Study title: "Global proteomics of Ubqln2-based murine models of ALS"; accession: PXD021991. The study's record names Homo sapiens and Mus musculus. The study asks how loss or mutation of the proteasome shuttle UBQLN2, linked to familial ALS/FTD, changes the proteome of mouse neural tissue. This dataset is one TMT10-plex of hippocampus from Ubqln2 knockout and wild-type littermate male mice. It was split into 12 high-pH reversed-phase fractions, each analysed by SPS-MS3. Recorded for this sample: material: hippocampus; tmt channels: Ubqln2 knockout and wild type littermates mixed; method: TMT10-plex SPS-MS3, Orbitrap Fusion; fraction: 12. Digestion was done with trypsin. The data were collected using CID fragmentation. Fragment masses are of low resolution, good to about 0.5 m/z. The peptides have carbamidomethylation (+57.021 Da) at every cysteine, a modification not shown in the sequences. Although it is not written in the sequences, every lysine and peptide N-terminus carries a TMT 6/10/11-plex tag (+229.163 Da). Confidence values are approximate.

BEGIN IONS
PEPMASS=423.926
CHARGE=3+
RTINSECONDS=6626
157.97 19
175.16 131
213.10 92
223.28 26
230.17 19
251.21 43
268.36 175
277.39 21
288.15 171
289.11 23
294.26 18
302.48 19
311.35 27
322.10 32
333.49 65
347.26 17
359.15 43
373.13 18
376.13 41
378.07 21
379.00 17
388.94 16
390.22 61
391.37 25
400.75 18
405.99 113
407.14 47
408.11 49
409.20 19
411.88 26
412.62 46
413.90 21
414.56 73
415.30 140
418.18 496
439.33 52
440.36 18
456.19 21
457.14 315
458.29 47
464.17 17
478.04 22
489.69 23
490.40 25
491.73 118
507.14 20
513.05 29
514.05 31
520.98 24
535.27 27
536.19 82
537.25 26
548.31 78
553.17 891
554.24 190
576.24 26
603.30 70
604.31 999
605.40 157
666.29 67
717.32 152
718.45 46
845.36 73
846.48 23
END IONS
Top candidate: LNFLQHIR
Posterior probability: 90%
Alternatives: LNFLQHLR (confidence 10%)
These differ only by I and L, which have the same mass.
Chemical formula: C56[13C]4H97N16[15N]O13
Monoisotopic mass: 1268.7556 Da
Intensity explained: 73%
Residues the ladder does not order: L1-N2
Identified fragments (first sequence):
175.16: y1
213.10: y3 2+
288.15: y2
359.15: b4 2+
408.11: y3-NH3
418.18: prec-H2O 3+
457.14: b2
458.29: b2 isotope
491.73: b6 2+
536.19: y4-NH3
537.25: y4-NH3 isotope
548.31: b7 2+
553.17: y4
554.24: y4 isotope
576.24: a3
604.31: b3
605.40: b3 isotope
666.29: y5
717.32: b4
718.45: b4 isotope
845.36: b5
846.48: b5 isotope